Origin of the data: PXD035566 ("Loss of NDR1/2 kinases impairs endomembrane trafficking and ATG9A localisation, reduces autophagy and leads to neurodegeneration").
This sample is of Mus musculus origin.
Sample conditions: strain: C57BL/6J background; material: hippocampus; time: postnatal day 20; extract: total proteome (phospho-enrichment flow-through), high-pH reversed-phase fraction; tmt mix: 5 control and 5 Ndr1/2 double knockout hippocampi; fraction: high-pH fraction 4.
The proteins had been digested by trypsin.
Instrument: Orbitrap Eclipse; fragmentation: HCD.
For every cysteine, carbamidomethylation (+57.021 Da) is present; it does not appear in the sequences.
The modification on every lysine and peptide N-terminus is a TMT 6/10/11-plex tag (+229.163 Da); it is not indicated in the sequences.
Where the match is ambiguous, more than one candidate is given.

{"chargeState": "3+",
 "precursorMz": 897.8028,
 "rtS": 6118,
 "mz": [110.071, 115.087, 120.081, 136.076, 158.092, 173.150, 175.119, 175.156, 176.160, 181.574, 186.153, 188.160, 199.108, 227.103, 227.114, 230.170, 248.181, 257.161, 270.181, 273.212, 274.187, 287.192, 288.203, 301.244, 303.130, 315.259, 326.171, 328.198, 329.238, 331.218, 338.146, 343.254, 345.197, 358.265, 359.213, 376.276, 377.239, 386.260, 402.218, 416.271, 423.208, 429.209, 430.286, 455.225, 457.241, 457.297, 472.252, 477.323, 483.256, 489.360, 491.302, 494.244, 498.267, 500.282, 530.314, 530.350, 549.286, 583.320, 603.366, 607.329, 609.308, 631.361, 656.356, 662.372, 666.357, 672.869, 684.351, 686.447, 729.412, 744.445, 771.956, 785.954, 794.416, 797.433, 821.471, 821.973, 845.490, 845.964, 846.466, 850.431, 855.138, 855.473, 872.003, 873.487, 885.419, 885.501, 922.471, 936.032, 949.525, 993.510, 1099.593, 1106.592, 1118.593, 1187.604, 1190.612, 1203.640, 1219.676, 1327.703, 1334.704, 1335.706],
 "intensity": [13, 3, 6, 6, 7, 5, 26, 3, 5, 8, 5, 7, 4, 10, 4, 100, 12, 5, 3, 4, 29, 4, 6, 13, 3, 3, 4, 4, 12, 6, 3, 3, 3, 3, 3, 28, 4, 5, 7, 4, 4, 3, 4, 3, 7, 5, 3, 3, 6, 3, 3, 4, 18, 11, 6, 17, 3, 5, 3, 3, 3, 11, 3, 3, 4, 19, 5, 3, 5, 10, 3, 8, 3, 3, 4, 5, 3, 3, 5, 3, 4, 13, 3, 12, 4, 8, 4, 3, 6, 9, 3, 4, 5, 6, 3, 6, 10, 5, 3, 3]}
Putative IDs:
1) VSNTLESRLDLIAQQM[+15.9949]M[+15.9949]PEVR (0.99)
Bond coverage: 15 of 20
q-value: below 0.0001
Measured neutral mass: 2690.387 Da
Order not shown by the fragments: S7-D10, P18-E19
Peak identities: 175.119 y(1), 274.187 y(2), 500.282 y(4), 329.238 b(1), 416.271 b(2), 530.314 b(3), 631.361 b(4), 744.445 b(5), 873.487 b(6), 672.869 b(10)^2, 729.412 b(11)^2, 785.954 b(12)^2, 821.471 b(13)^2, 885.501 b(14)^2, 949.525 b(15)^2, 158.092 y(1)-17, 257.161 y(2)-17, 483.256 y(4)-17, 583.320 y(5)-64, 855.473 b(6)-18, 1099.593 b(8)-17, 1327.703 b(10)-17, 301.244 a(1), 603.366 a(4), 845.490 a(6), 303.130 internal SNT, 326.171 internal PEV, 472.252 internal SRLD, 230.170 cleaved tag, 821.973 b(13)^2+i